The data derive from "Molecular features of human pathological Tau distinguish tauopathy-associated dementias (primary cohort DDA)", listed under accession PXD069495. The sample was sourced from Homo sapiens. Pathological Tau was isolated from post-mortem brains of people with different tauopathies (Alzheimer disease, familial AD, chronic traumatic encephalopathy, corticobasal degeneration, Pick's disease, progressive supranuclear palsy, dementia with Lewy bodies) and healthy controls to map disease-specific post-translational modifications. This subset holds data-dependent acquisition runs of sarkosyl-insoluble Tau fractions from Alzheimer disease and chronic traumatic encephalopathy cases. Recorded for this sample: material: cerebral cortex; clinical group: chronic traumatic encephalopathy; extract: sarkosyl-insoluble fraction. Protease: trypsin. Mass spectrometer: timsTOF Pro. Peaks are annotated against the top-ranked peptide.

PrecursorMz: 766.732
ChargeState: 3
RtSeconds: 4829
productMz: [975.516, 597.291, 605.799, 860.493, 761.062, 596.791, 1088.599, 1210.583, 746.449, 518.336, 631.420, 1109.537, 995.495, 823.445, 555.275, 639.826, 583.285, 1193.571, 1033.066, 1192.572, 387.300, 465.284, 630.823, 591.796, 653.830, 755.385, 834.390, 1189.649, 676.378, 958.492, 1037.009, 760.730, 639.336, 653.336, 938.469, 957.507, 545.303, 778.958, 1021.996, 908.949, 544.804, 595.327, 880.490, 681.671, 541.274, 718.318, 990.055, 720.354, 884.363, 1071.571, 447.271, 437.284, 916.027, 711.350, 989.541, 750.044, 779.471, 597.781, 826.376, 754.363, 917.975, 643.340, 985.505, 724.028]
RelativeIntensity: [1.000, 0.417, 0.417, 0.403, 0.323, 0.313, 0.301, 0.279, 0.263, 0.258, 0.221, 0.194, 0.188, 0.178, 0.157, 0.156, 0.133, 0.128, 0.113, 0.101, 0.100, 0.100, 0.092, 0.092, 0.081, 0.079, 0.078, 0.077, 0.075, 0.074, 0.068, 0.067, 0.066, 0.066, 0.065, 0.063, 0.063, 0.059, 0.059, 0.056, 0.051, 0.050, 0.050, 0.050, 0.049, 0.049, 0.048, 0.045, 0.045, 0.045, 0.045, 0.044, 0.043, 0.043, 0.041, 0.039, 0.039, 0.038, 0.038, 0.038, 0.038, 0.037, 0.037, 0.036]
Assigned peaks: nothing assigned
Sequence: unassigned
Neutral mass: 2297.174 Da